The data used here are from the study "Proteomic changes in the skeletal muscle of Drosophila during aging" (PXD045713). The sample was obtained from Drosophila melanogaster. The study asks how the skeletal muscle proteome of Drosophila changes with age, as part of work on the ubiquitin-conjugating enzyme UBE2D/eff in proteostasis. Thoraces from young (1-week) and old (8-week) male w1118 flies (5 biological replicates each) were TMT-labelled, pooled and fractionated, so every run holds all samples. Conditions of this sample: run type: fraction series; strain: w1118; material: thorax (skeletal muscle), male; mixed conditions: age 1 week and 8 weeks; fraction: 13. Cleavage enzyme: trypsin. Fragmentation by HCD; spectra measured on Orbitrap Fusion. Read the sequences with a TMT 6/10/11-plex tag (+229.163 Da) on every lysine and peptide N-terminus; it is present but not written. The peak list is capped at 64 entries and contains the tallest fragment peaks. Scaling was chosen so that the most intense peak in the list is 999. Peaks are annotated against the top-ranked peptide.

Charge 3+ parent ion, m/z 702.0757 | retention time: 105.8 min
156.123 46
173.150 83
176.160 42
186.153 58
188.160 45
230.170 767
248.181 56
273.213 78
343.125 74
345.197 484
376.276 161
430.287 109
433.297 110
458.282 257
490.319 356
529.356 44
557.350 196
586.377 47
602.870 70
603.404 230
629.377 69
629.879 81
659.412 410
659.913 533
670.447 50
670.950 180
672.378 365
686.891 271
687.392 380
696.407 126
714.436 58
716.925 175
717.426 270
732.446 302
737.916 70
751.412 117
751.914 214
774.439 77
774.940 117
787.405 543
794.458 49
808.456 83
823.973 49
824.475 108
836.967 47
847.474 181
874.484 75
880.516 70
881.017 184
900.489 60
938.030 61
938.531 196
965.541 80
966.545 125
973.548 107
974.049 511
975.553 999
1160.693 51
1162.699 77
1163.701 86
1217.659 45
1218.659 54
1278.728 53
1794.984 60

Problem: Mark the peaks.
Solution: y1 at 376.28 | y2 at 433.30 | y3 at 490.32 | y4 at 603.40 | y5 at 732.45 | y6 at 847.47 | y7++ at 602.87 | y8++ at 659.41 | y9++ at 716.93 | y10++ at 774.44 | y11++ at 823.97 | y12++ at 880.52 | b1 at 345.20 | b2 at 458.28 | b3 at 557.35 | b4 at 672.38 | b5 at 787.41 | b6 at 900.49 | b7++ at 629.38 | b8++ at 686.89 | b9++ at 751.41 | y4-NH3 at 586.38 | y5-H2O at 714.44 | a2 at 430.29 | a3 at 529.36 | p-NH3+++ at 696.41 | cleaved tag at 230.17 | b7++ iso1 at 629.88 | y8++ iso1 at 659.91 | b8++ iso1 at 687.39 | y9++ iso1 at 717.43 | y10++ iso1 at 774.94

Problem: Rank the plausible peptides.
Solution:
- DLVDDLKDELGGK, 99%

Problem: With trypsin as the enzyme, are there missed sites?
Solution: 1 left uncut: after K7.

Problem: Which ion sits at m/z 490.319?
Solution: mz=490.319; ion=y3; description=the last 3 residues (GGK), charge 1+

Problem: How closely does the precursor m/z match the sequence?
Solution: From the calculated m/z, 702.0750, an error of +1.0 ppm follows.

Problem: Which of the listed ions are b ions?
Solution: b1, b2, b3, b4, b5, b6, b7, b8 and b9.